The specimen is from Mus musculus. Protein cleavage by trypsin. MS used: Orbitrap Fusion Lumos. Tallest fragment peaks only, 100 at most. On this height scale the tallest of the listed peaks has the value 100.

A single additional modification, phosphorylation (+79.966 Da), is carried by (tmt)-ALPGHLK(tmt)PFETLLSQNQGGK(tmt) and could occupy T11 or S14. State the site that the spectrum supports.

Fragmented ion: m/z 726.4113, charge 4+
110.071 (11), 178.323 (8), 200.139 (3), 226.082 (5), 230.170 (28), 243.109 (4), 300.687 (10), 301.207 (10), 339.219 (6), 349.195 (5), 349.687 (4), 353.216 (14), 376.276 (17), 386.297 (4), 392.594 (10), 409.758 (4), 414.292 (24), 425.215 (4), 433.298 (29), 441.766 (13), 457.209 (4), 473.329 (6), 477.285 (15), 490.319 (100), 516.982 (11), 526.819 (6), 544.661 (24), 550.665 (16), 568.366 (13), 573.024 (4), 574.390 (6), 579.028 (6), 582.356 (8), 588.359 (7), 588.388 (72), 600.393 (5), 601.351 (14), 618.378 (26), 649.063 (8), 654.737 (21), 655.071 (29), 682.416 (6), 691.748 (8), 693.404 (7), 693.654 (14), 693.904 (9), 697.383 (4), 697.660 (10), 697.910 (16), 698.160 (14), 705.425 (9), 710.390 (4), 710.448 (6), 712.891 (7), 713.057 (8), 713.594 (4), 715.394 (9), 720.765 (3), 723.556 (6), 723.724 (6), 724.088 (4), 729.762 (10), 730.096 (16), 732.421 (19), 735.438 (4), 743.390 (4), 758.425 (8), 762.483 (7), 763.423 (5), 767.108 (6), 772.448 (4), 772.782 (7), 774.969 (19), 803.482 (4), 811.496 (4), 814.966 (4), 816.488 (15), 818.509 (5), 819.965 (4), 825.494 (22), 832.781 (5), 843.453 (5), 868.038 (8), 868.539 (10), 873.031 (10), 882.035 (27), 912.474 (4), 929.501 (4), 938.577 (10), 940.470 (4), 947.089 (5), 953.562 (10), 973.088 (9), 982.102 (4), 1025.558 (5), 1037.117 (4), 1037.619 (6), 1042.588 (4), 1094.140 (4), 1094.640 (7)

(tmt)-ALPGHLK(tmt)PFETLLS(ph)QNQGGK(tmt), with S14 as the site. A modification at S14 accounts for b11+++ at 550.665, b11++ at 825.494 and b12++ at 882.035, whereas one at T11 does not.

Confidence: 0.98
Ions assigned:
376.276: y1
433.298: y2
490.319: y3
618.378: y4
732.421: y5
301.207: b1
414.292: b2
568.366: b4
705.425: b5
353.216: b5++
818.509: b6
409.758: b6++
588.388: b7++
392.594: b7+++
710.448: b9++
774.969: b10++
516.982: b10+++
825.494: b11++
550.665: b11+++
882.035: b12++
588.359: b12+++
938.577: b13++
601.351: y4-NH3
715.394: y5-NH3
843.453: y6-NH3
929.501: y7-H3PO4
1042.588: y8-H3PO4
816.488: b11-H2O++
873.031: b12-H2O++
973.088: b14-H3PO4++
1037.117: b15-H3PO4++
1094.140: b16-H3PO4++
386.297: a2
243.109: internal QN
762.483: internal PGHLK(tmt)
110.071: imm. H
230.170: cleaved tag
1037.619: b15-H3PO4++ 13C
1094.640: b16-H3PO4++ 13C